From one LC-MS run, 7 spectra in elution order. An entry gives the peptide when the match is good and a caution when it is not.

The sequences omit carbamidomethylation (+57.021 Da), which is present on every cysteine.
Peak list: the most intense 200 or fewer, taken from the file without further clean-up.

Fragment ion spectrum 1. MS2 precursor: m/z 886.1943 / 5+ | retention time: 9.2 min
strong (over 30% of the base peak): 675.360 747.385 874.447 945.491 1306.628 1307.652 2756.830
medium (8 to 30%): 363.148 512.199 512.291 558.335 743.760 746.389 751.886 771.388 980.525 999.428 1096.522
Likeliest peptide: MGNANM(+15.99)IDSMIHDGLWDAFNDYHM(+15.99)GITADNVAQAYHISR - doubtful; or MGNANM(+15.99)IDSM(+15.99)IHDGLWDAFNDYHMGITADNVAQAYHISR - doubtful; or MGNANMIDSM(+15.99)IHDGLWDAFNDYHM(+15.99)GITADNVAQAYHISR - doubtful; or M(+15.99)GNANM(+15.99)IDSMIHDGLWDAFNDYHMGITADNVAQAYHISR - doubtful
Observed mass: 4425.935 Da
Matched peaks (first sequence):
m/z 512.29: y4
m/z 675.36: y5
m/z 746.39: y6
m/z 874.45: y7
m/z 945.49: y8
m/z 771.39: y14-NH3 2+

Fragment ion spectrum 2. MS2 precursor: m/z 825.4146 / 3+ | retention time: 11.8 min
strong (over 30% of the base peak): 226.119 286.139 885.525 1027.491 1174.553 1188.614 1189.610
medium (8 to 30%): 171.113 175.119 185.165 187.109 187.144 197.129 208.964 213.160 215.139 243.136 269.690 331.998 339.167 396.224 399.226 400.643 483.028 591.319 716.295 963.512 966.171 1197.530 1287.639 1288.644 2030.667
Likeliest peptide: not identified
Observed mass: 2473.222 Da

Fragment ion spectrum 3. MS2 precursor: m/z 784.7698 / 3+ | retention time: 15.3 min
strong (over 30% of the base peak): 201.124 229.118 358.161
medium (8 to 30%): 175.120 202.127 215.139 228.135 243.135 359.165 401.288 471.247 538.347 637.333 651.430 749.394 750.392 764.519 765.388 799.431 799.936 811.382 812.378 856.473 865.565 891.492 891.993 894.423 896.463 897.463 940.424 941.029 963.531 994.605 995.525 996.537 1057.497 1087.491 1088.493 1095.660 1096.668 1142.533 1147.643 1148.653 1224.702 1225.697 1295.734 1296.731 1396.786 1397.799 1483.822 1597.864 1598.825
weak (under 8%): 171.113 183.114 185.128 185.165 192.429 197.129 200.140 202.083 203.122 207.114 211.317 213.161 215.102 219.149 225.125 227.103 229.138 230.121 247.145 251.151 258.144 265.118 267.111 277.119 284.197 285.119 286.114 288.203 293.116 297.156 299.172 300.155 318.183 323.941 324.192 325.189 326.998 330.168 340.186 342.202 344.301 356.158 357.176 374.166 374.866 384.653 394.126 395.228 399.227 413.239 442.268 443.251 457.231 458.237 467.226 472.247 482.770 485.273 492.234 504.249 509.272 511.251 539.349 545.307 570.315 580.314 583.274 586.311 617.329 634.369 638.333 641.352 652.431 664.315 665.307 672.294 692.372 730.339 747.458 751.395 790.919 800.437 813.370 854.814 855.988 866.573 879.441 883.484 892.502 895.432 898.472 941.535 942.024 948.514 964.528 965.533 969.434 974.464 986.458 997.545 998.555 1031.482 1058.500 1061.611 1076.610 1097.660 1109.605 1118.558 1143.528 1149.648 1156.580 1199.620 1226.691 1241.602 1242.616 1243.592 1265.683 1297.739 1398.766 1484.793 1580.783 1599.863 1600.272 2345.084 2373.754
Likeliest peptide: none found
Observed mass: 2351.288 Da
A peptide near this m/z would explain some peaks: DIEIVAINSTAETETLLHLIR, 3+, precursor 784.44. Ions: y1 175.12, b2 229.12, y2 288.20, b3 358.16, y3 401.29, b4 471.25, y4 538.35, b5 570.32, b6 641.35, y5 651.43, y6 764.52, y7 865.57, y8 994.61, y10 1224.70, y11 1295.73, y12 1396.79, y14 1597.86

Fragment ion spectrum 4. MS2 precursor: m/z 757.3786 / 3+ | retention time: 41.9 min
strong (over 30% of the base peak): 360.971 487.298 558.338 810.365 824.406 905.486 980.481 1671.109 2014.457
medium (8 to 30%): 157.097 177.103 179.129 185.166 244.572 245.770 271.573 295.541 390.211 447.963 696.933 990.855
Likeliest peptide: unknown
Observed mass: 2269.114 Da

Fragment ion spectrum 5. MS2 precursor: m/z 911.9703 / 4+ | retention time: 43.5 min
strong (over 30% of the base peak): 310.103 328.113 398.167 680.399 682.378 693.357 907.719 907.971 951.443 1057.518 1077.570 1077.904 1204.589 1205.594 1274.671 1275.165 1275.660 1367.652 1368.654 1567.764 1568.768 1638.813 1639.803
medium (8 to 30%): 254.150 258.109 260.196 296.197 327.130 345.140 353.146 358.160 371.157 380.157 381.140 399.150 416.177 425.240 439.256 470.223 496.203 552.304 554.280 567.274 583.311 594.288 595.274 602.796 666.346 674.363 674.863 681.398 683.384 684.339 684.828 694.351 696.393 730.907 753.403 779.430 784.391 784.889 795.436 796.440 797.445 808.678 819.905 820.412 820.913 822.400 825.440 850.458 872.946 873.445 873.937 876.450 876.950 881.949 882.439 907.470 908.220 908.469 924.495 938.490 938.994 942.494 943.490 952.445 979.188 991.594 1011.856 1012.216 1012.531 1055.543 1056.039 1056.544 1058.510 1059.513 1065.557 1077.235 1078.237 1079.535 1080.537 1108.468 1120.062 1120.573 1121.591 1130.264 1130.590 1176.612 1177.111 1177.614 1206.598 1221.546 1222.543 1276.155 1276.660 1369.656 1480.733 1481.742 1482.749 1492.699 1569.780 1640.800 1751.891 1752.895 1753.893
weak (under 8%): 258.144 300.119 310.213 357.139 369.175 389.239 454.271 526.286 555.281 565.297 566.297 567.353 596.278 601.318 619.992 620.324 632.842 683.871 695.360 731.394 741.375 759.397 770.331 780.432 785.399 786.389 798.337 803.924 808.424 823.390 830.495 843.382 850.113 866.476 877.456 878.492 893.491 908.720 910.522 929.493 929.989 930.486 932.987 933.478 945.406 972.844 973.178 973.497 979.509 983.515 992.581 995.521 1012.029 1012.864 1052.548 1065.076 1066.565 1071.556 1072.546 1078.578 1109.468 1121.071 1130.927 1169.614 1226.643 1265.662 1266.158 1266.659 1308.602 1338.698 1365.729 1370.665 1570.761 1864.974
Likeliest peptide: none found
Observed mass: 3643.852 Da

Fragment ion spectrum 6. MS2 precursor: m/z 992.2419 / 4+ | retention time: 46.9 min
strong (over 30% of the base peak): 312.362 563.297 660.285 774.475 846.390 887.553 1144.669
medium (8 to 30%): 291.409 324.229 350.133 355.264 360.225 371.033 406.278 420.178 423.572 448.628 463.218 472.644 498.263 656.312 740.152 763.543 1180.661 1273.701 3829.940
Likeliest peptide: not identified
Observed mass: 3964.938 Da

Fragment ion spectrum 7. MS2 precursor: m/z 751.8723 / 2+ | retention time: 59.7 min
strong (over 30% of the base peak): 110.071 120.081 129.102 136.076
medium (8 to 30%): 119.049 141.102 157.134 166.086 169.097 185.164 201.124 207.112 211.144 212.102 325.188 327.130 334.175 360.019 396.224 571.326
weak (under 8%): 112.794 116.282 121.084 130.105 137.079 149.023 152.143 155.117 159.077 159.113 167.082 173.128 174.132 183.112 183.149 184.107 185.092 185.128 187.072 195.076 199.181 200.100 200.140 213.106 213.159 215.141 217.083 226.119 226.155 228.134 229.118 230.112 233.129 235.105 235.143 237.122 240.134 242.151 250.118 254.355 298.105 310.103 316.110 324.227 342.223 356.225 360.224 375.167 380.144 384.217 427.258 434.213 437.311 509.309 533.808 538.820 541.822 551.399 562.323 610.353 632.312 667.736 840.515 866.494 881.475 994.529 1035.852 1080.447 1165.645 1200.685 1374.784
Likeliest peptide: not identified
Observed mass: 1501.730 Da

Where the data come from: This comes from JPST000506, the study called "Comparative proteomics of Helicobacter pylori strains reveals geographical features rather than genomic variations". Recorded for this sample: organism: Helicobacter pylori. The protein sample was treated with trypsin for digestion.